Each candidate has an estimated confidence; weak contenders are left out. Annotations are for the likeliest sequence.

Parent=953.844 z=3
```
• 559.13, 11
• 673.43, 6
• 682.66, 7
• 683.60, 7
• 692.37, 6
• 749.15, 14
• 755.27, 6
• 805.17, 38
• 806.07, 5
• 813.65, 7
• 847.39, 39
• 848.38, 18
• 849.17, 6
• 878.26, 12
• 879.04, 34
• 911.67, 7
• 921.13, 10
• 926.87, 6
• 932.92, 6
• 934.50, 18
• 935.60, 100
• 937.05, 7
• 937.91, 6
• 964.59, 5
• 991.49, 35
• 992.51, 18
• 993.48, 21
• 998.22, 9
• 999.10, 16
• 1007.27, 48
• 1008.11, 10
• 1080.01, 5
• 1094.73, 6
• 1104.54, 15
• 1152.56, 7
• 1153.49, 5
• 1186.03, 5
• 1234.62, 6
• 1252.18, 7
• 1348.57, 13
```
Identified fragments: 847.39 [y_5] | 934.50 [y_6 +S] | 991.49 [y_7 +G] | 1104.54 [y_8 +L] | 805.17 [b_13++] | 878.26 [b_14++ +F] | 1007.27 [b_17++ +LGS] | 1234.62 [y_9-NH3] | 998.22 [b_17-H2O++] | 848.38 [y_5 M+1] | 992.51 [y_7 M+1]
ID: [+229.1629]-GQM[+15.9949]IHVPESSAILFLGSPC[+57.0215]VDK[+229.1629]
Posterior probability: 90%
Other candidates: -
Molecular formula: C121[13C]8H209N29[15N]2O37S2; Protein: Guanylate cyclase soluble subunit alpha-2 (Gucy1a2, F8VQK3); Protein positions: 406-427; Taxon: Mus musculus; Precursor neutral mass: 2858.510 Da; Stretches of unproven order: G1-L13, P18-K22

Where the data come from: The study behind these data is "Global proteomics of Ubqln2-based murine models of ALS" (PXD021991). Species listed for the study: Homo sapiens and Mus musculus. Enzyme used for proteolysis: trypsin. Fragmented using CID. Fragment m/z values are accurate only to about 0.5.